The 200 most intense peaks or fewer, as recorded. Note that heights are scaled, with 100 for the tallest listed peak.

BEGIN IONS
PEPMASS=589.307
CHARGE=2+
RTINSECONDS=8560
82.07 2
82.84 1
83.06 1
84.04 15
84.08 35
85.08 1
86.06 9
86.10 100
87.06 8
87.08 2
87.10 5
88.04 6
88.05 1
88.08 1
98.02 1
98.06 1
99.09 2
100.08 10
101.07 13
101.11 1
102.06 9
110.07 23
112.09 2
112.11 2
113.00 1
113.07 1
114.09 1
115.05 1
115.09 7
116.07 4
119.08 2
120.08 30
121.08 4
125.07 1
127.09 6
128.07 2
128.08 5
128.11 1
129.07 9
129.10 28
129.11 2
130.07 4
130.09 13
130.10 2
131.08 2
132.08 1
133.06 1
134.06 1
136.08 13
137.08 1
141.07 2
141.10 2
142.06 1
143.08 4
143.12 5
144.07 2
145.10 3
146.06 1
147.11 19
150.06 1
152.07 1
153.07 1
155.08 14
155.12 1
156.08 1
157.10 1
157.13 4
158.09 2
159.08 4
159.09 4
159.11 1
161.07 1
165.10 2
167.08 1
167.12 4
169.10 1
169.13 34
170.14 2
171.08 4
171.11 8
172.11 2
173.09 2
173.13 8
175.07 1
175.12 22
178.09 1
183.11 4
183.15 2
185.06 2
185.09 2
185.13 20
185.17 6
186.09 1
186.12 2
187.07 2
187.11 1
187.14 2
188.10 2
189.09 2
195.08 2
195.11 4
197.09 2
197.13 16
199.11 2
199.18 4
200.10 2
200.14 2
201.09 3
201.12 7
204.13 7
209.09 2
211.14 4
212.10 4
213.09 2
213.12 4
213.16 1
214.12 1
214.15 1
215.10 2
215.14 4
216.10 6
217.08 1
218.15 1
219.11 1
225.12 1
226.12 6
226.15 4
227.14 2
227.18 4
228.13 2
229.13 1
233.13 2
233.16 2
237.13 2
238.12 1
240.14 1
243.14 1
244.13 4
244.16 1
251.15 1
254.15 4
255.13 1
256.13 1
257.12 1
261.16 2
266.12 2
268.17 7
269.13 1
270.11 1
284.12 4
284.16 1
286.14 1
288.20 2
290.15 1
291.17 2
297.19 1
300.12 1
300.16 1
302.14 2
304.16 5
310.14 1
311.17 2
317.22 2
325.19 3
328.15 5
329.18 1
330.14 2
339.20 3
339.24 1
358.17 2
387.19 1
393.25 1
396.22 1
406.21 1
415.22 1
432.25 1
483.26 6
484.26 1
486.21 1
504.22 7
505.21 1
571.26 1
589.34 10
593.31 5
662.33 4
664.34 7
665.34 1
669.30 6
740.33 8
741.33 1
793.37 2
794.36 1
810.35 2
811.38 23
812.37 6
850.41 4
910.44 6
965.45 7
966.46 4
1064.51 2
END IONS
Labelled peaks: 84.04: imm. E-H2O; 86.10: imm. L/I; 87.10: imm. L/I isotope; 102.06: imm. E; 112.09: imm. R-NH3; 120.08: imm. F; 121.08: imm. F isotope; 129.11: imm. R; 143.12: a2; 158.09: y1-NH3; 159.09: imm. W; 171.11: b2; 175.12: y1; 254.15: internal-GPV; 268.17: b3; 290.15: internal-AAF; 304.16: y2; 325.19: internal-GPVA; 339.20: internal-PVAA; 504.22: y3-H2O; 505.21: y3-NH3; 669.30: y4; 740.33: y5; 741.33: y5 isotope; 793.37: y6-H2O; 811.38: y6; 812.37: y6 isotope; 910.44: y7; 1064.51: y9
Rank 1: LGPVAAFW(+31.99)ER
How sure: probable
Modified residues: dioxidation on W8
Bond coverage: 8 of 9
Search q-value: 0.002
Measured neutral mass: 1176.599 Da

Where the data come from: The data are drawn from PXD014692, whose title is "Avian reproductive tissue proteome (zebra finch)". Sample: Taeniopygia guttata. Gonads dounced in RIPA buffer, 150 µg protein run on NuPAGE gel, 4 molecular-weight fractions per sample, in-gel trypsin digestion, StageTip desalting; EASY-nLC 1200 C18 215-min gradient, Q Exactive HF Top20 DDA, MaxQuant LFQ. The sample: run type: fraction series; extract: RIPA buffer protein extract, SDS-PAGE in-gel tryptic digest. The enzyme used for digestion was trypsin. Tandem mass spectra were obtained by HCD.